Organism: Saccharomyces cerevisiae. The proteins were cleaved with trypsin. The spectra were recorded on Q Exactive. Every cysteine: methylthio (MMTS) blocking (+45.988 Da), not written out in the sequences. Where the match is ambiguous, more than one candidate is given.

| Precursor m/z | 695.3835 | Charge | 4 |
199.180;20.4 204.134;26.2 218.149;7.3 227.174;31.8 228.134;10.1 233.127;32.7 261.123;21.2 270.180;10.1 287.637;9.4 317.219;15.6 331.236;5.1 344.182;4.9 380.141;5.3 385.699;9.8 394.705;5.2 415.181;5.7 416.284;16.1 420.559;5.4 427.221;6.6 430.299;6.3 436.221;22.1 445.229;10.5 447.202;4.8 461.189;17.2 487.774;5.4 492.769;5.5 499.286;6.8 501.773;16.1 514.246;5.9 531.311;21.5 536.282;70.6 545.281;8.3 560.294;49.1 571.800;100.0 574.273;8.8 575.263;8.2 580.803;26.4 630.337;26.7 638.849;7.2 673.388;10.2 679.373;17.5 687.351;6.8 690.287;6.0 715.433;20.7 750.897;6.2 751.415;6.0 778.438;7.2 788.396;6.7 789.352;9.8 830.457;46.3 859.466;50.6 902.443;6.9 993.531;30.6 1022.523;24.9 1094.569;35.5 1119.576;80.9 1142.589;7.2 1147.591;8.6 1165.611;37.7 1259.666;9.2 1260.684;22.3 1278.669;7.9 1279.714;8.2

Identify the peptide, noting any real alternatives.
HDAHLLTTLSAVQILATYDALDVLGK - 0.99

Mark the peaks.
[(204.134, "y2 +GK"), (317.219, "y3 +L"), (416.284, "y4 +V"), (531.311, "y5 +D"), (715.433, "y7 +AL"), (830.457, "y8 +D"), (993.531, "y9 +Y"), (1094.569, "y10 +T"), (1165.611, "y11 +A"), (1278.669, "y12 +L"), (461.189, "b4"), (574.273, "b5 +L"), (287.637, "b5^2"), (687.351, "b6 +L"), (344.182, "b6^2"), (788.396, "b7 +T"), (394.705, "b7^2"), (445.229, "b8^2 +T"), (501.773, "b9^2 +L"), (545.281, "b10^2 +S"), (580.803, "b11^2 +A"), (1259.666, "b12 +V"), (630.337, "b12^2"), (420.559, "b12^3"), (750.897, "b14^2 +QI"), (1147.591, "y11-18"), (1260.684, "y12-18"), (751.415, "y14-18^2"), (385.699, "b7-18^2"), (436.221, "b8-18^2"), (492.769, "b9-18^2"), (536.282, "b10-18^2"), (1142.589, "b11-18"), (571.800, "b11-18^2"), (199.180, "internal LL-28"), (227.174, "internal LL"), (228.134, "internal VQ"), (270.180, "internal VLG"), (380.141, "internal TYD"), (415.181, "internal DALD")]

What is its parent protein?
Geranylgeranyl transferase type-2 subunit beta (BET2, P20133), residues 81 to 106.

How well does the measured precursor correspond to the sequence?
m/z (calc) = 695.3814; error = +3.1 ppm.

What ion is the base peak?
m/z: 571.800 | Ion: b11-18^2 | Description: the first 11 residues (HDAHLLTTLSA), charge 2+ after loss of water

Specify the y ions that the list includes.
y2, y3, y4, y5, y7, y8, y9, y10, y11 and y12.